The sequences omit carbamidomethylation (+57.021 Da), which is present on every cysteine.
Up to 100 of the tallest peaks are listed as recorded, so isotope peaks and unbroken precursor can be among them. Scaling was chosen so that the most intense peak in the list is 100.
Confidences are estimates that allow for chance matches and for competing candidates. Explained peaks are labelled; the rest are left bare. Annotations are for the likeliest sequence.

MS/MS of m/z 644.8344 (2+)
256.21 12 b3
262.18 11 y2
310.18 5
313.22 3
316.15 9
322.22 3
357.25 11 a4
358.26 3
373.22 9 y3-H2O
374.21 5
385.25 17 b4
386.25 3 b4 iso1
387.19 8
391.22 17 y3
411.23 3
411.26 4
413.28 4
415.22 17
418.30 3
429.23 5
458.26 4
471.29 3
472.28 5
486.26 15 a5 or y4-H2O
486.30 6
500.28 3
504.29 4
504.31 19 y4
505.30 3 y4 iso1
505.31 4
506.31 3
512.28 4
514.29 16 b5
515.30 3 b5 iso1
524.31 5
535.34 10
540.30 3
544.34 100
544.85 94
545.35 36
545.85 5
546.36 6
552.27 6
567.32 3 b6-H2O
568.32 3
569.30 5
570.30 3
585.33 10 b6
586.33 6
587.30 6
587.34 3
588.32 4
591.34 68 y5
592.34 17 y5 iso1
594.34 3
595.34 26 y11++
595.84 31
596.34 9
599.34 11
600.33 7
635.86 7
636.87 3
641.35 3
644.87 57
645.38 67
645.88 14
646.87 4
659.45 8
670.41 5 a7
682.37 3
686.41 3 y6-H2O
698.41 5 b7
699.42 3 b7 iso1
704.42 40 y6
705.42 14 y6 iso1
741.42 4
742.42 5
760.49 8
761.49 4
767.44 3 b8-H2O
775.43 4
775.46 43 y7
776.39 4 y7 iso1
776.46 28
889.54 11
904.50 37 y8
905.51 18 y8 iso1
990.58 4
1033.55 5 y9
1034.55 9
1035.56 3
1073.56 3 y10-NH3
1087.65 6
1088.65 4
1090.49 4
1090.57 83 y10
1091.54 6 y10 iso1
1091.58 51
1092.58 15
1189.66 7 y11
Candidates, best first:
- VVGEEALSIEDK | 99%
Mods: none | Chemical formula: C55H93N13O22 | Calculated monoisotopic mass: 1287.6558 Da | Error: -1.2 ppm | Intensity explained: 41% | Bond coverage: 10 of 11 | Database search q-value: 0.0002 | Taxon: Saccharomyces cerevisiae | Measured neutral mass: 1287.654 Da | Cleavage: one end was not made by the enzyme | Order taken from the database: D11-K12

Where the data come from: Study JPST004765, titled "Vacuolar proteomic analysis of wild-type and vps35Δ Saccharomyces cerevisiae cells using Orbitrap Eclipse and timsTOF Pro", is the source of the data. Source species: Saccharomyces cerevisiae. Sample details: strain: BY4741; material: isolated vacuoles; genotype: wild type; time: stationary phase. Enzyme: trypsin. Expect fragment mass errors of up to 0.5 m/z.